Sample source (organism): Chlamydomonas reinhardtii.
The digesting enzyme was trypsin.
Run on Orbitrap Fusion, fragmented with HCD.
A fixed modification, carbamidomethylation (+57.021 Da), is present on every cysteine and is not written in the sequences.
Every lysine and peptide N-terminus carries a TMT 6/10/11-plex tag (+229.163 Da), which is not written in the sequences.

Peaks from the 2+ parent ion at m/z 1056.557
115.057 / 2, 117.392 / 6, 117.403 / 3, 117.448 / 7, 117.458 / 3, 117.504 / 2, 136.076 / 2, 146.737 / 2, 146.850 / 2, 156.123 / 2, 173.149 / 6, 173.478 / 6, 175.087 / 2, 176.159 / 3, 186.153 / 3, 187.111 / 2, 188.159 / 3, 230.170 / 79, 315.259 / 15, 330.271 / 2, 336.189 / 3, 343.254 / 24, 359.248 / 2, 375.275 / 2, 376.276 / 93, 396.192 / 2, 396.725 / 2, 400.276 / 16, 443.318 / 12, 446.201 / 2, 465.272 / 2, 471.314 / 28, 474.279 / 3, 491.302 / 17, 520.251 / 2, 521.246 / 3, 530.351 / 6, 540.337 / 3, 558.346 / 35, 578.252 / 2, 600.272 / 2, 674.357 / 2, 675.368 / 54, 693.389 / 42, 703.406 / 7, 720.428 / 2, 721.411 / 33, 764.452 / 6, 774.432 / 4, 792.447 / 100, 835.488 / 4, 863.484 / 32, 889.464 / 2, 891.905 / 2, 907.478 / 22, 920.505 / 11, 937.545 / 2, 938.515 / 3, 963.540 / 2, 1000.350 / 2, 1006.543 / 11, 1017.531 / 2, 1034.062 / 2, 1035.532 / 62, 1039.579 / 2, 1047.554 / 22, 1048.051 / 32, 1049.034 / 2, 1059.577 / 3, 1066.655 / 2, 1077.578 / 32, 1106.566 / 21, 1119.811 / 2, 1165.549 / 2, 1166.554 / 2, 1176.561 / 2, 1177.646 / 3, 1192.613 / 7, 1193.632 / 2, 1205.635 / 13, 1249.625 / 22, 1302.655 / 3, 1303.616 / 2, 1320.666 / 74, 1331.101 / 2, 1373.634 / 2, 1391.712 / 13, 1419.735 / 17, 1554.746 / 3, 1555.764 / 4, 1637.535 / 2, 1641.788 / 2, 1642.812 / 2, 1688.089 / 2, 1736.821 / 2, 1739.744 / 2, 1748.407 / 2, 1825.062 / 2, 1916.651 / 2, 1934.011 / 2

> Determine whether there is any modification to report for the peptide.
Yes. The peptide carries the following: oxidation on W14.

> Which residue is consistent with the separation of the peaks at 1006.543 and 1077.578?
Observed 71.035, residue mass 71.037, matched to alanine (A).

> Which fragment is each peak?
y1 at 376.276; y2 at 491.302; y5 at 907.478; y6 at 1006.543; y7 at 1077.578; y8 at 1192.613; y9 at 1249.625; y11 at 1391.712; y13 at 1641.788; b1 at 343.254; b2 at 400.276; b3 at 471.314; b4 at 558.346; b5 at 721.411; b6 at 792.447; b7 at 863.484; b8 at 920.505; b9 at 1035.532; b10 at 1106.566; b11 at 1205.635; b12 at 1320.666; b13 at 1419.735; b15 at 1736.821; y1-17 at 359.248; y2-17 at 474.279; y3-18 at 675.368; y5-18 at 889.464; y7-18 at 1059.577; b4-18 at 540.337; b5-18 at 703.406; b6-18 at 774.432; b9-18 at 1017.531; b12-18 at 1302.655; a1 at 315.259; a3 at 443.318; a4 at 530.351; a6 at 764.452; a7 at 835.488; a11 at 1177.646; precursor-18^2 at 1047.554; precursor-17^2 at 1048.051; Imm-Y at 136.076; cleaved tag at 230.170

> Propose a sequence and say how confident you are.
#1 LGASYAAGDAVDVW[Oxidation]DK (confidence 90%)

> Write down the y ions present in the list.
y1, y2, y5, y6, y7, y8, y9, y11 and y13.

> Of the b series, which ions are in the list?
b1, b2, b3, b4, b5, b6, b7, b8, b9, b10, b11, b12, b13 and b15.